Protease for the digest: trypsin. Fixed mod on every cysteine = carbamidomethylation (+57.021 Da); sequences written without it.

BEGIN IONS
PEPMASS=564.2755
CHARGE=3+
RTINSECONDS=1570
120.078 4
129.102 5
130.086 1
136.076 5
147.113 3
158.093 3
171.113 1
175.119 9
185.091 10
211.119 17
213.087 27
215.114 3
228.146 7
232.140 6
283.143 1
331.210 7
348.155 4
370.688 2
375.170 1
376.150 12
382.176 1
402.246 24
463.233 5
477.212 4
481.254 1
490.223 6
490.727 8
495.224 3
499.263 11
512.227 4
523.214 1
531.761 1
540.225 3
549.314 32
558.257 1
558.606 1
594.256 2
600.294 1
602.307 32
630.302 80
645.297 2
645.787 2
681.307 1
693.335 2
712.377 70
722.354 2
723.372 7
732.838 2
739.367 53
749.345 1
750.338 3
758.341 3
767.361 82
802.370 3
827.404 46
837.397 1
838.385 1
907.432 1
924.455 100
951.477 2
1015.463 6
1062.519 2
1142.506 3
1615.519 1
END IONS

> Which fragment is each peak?
* 136.076 = imm. Y
* 158.093 = y1-NH3
* 171.113 = AV internal
* 175.119 = y1
* 185.091 = PS internal
* 211.119 = b2-NH3
* 213.087 = PD internal
* 215.114 = y2-NH3
* 228.146 = b2
* 232.140 = y2
* 331.210 = y3
* 376.150 = PDY internal
* 382.176 = YFA internal
* 402.246 = y4
* 481.254 = b5-H2O
* 490.223 = b9^2
* 499.263 = b5
* 540.225 = PSSMH internal
* 549.314 = y5
* 558.606 = precursor-NH3^3
* 594.256 = PDYFA internal
* 602.307 = a6
* 630.302 = b6
* 712.377 = y6
* 739.367 = a7
* 749.345 = b7-H2O
* 750.338 = b7-NH3
* 767.361 = b7
* 827.404 = y7
* 907.432 = y8-NH3
* 924.455 = y8
* 1142.506 = b10

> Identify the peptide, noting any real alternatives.
ARPSSMHPDYFAVGR - confident, 99%